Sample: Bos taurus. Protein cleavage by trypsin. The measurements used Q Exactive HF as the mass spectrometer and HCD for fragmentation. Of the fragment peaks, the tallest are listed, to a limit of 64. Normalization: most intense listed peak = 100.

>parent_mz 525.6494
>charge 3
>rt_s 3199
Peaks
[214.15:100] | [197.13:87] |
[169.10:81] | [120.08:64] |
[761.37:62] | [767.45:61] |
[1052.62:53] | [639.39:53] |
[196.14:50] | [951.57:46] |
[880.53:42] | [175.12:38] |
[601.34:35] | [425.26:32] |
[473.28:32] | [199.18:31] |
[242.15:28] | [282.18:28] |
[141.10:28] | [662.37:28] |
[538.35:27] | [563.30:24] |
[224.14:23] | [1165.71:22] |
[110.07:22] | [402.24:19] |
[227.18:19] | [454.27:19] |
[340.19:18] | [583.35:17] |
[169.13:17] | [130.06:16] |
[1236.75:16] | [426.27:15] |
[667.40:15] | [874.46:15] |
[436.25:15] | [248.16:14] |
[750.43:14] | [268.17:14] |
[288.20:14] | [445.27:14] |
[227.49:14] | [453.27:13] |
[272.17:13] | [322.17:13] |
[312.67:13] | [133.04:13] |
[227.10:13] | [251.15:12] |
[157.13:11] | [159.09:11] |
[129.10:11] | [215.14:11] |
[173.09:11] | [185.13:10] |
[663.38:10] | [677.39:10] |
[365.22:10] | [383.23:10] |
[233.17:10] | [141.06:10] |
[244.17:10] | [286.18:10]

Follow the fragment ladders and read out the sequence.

For the precursor at m/z 525.6494 in charge state 3+, the neutral mass is 1573.926 Da.

From the C-terminus, the y series, with water plus one proton (19.018) as its origin:
y1 175.12: +156.10 = R
y2 288.20: +113.08 = L/I
y3 425.26: +137.06 = H
y4 538.35: +113.09 = L/I
y5 639.39: +101.04 = T
y6 767.45: +128.06 = Q
y7 880.53: +113.08 = L/I
y8 951.57: +71.04 = A
y9 1052.62: +101.05 = T
y10 1165.71: +113.09 = L/I
y11 1236.75: +71.04 = A
The gap from the last y ion to the whole peptide (MH+) is 338.18, which corresponds to residues left unassigned

Sequence with mass gaps: {338.18}ALTALQTLHLR. L is written for L/I.

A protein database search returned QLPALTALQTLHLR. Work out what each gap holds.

- QLP: calculated 338.195, observed 338.18
Peptide mass: 1573.930 Da (calculated).

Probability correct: 99%
Ions assigned:
- immonium H, 110.07
- int. PA-CO, 141.10
- int. AL-CO, 157.13
- int. PA, 169.10
- int. TA, 173.09
- y1, 175.12
- int. AL, 185.13
- int. LT-H2O, 197.13
- a2, 214.15
- int. LT, 215.14
- b2-H2O, 224.14
- b2, 242.15
- int. LH, 251.15
- int. ALT-H2O, 268.17
- int. LPA, 282.18
- int. ALT, 286.18
- y2, 288.20
- b3-NH3, 322.17
- int. PALT, 383.23
- y3, 425.26
- y12^3, 445.27
- int. PALTA, 454.27
- y4, 538.35
- y10^2, 583.35
- y5, 639.39
- y12^2, 667.40
- b7-H2O, 677.39
- y6-NH3, 750.43
- y6, 767.45
- y7, 880.53
- y8, 951.57
- y9, 1052.62
- y10, 1165.71
- y11, 1236.75
Probably mixed in: LLEAGAFIC[Carbamidomethyl]QALNR, charge 3, m/z 525.95; its peaks: b2 227.18, y3 402.24, y4 473.28, y5 601.34, y6 761.37, y7 874.46